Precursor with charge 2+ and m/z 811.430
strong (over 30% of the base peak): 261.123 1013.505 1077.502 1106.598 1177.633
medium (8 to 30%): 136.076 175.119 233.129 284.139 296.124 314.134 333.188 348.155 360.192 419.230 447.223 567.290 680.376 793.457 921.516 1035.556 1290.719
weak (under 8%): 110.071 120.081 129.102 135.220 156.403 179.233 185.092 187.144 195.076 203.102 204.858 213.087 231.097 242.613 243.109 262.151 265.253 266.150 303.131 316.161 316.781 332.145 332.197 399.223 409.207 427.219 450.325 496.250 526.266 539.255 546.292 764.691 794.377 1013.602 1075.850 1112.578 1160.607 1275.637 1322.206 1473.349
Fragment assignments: 175.119 y1, 262.151 y2, 333.188 y3, 496.250 y4, 567.290 y5, 680.376 y6, 793.457 y7, 921.516 y8, 1035.556 y9, 1106.598 y10, 1177.633 y11, 1290.719 y12, 231.097 b2, 332.145 b3, 316.161 y3-17, 1160.607 y11-17, 213.087 b2-18, 314.134 b3-18, 427.219 b4-18, 203.102 a2, 419.230 LAYA internal, 136.076 imm(Y)
Interpretation: ETTLAANQLLAYASR
Est. probability: 0.99
Monoisotopic mass: 1620.8471 Da
Share of listed intensity explained: 39%
Backbone bonds with an ion: 13 of 14
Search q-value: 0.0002
Precursor neutral mass: 1620.845 Da

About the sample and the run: Digestion protease: trypsin. Acquired on Q Exactive.